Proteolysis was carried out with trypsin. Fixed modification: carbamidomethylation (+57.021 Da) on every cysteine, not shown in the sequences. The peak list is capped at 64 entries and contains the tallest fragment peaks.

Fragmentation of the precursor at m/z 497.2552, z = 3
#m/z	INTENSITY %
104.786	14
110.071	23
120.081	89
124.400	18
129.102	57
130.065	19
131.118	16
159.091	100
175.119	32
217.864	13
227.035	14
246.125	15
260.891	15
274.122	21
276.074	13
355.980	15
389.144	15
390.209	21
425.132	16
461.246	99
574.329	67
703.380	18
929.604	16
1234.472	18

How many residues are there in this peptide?
Residues: 12.

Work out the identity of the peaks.
175.12 is y1, 390.21 is y3, 461.25 is y4, 574.33 is y5, 703.38 is y6, 274.12 is b2, 246.13 is a2, 159.09 is imm. W

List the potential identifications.
LCLDVWEIASQR
ID confidence: 99%

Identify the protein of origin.
Methyltransferase (BIZ48_04305, A0A1Q9J901, Helicobacter pylori), residues 168 to 179.

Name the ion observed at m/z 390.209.
m/z 390.209 is labelled y3, which refers to the last 3 residues (SQR), charge 1+.